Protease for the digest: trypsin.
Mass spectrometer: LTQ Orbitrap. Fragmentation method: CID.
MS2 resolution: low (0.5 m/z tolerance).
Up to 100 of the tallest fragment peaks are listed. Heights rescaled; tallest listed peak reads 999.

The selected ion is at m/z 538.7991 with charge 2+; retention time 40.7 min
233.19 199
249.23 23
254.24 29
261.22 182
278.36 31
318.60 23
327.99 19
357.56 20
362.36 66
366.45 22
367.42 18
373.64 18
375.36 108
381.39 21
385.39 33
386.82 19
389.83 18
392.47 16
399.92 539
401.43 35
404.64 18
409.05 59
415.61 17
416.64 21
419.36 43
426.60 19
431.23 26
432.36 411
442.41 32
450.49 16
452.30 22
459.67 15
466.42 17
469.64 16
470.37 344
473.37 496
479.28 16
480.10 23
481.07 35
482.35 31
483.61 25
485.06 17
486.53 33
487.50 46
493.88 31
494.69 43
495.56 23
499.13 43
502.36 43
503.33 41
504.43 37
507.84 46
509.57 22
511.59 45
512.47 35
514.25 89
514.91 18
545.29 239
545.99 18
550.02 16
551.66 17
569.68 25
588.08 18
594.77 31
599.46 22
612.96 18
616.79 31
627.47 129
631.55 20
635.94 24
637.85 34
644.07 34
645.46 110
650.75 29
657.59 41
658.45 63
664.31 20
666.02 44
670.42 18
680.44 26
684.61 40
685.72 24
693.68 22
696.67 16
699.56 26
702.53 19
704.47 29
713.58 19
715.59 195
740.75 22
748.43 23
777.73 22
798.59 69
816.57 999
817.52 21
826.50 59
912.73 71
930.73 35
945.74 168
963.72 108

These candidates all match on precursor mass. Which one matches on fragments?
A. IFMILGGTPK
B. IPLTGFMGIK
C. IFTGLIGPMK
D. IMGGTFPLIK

Option C: IFTGLIGPMK. For the b and y ions, the match counts are 9 for A, 4 for B, 16 for C and 8 for D.

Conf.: 0.99
Peak labels: {"816.57": "y8", "399.92": "y8-H2O²⁺", "473.37": "y9-H2O²⁺", "432.36": "y4", "545.29": "y5", "233.19": "a2", "715.59": "y7", "261.22": "b2", "627.47": "b6-H2O", "645.46": "b6", "375.36": "y3", "963.72": "y9", "798.59": "y8-H2O", "362.36": "b3", "658.45": "y6", "419.36": "b4", "684.61": "b7-H2O", "930.73": "b9", "278.36": "y2", "817.52": "y8+i"}